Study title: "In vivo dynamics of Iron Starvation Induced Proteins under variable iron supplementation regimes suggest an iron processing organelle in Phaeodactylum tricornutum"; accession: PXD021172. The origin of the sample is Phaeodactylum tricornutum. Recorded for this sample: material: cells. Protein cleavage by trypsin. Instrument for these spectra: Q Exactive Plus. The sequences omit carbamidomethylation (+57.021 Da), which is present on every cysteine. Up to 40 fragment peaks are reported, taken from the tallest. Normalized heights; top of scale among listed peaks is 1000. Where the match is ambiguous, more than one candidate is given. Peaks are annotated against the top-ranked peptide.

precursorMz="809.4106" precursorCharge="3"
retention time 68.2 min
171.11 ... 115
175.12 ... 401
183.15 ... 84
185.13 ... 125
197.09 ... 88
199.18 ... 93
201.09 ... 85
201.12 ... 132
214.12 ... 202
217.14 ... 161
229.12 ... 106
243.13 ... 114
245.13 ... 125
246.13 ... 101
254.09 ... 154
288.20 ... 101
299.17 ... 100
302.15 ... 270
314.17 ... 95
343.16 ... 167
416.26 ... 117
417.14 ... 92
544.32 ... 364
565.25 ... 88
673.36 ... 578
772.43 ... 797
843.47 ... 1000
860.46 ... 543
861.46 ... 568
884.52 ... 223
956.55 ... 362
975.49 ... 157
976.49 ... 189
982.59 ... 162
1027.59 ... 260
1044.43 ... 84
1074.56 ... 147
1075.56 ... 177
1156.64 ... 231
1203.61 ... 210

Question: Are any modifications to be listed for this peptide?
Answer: No reportable modification.

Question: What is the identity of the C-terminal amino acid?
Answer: The residue is arginine (R).

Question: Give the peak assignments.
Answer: 175.12: y1, 288.20: y2, 416.26: y3, 544.32: y4, 673.36: y5, 772.43: y6, 843.47: y7, 956.55: y8, 1027.59: y9, 1156.64: y10, 214.12: b2, 1044.43: b10, 197.09: b2-NH3, 171.11: internal-AV, 185.13: internal-AL, 201.09: internal-EA, 201.12: internal-DL-CO, 229.12: internal-DL, 243.13: internal-LE, 314.17: internal-LEA

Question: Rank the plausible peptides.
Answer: VNNGDDDAKDLLEALAVEQQIR, confident, 99%

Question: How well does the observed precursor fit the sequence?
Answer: That is an error of +0.6 ppm, since the calculated m/z is 809.4101.

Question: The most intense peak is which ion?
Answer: m/z 843.47 represents y7, namely the last 7 residues (AVEQQIR), charge 1+.